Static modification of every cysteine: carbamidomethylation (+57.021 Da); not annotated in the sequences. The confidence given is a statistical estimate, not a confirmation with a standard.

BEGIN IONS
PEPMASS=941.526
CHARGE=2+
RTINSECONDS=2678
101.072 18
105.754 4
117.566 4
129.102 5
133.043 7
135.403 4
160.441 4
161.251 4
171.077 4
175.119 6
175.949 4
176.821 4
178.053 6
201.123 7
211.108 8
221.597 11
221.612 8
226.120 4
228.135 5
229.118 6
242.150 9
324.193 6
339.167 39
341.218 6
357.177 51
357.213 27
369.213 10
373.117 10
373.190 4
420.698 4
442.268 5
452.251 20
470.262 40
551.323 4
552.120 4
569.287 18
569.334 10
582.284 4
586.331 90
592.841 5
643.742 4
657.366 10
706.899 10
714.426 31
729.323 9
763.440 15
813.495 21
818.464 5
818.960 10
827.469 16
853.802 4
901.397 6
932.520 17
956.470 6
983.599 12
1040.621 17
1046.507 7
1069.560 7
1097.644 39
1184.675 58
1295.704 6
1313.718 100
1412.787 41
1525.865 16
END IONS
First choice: none found

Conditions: Species: Homo sapiens. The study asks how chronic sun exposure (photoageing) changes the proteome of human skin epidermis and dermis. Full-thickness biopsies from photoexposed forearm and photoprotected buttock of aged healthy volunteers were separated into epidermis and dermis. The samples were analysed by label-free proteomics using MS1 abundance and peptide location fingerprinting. Peptides were produced with trypsin as the protease. Instrument = Q Exactive.